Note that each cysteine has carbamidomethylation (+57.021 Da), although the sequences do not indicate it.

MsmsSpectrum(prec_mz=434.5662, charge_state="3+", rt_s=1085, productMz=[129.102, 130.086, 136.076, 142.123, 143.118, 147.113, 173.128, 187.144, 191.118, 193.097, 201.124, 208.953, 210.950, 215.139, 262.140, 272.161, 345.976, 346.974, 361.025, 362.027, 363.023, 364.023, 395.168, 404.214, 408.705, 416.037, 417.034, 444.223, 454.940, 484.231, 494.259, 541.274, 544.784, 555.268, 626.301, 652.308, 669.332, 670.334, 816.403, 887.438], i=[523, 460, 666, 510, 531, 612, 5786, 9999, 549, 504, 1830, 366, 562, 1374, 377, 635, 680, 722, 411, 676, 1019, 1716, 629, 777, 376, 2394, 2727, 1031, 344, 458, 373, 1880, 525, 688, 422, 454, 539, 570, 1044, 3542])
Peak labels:
147.113 y1 +K
262.140 y2 +D
404.214 y4 +AA
541.274 y5 +H
669.332 y6 +Q
816.403 y7 +F
408.705 y7²⁺
887.438 y8 +A
444.223 y8²⁺
215.139 b2 +TI
129.102 y1-H2O
130.086 y1-NH3
652.308 y6-NH3
187.144 a2
173.128 internal TV-CO
201.124 internal TV
272.161 internal TVA
395.168 internal HAAD
484.231 internal AFQH
Match: TITVAFQHAADK
Est. probability: 0.99
Theoretical neutral mass: 1300.6776 Da | Error: -0.6 ppm | Intensity explained: 66% | Bonds covered: 8 of 11 | Residues the ladder does not order: T1-I2, T3-V4

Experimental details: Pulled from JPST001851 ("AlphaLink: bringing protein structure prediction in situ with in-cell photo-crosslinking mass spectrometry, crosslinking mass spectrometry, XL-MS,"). The sample analysed here came from Escherichia coli. Experimental condition: run type: fraction series; strain: K12; material: cells; treatment: photo-leucine labelling and in-cell UV crosslinking; dose: 0.75 mM photo-leucine; time: 22 h growth; medium: M9 minimal medium with 0.2% glucose; extract: membrane fraction, crosslinked peptides enriched by SCX and SEC; fraction: SCX18_SEC6. The digesting enzyme was trypsin. Instrument = Orbitrap Fusion Lumos.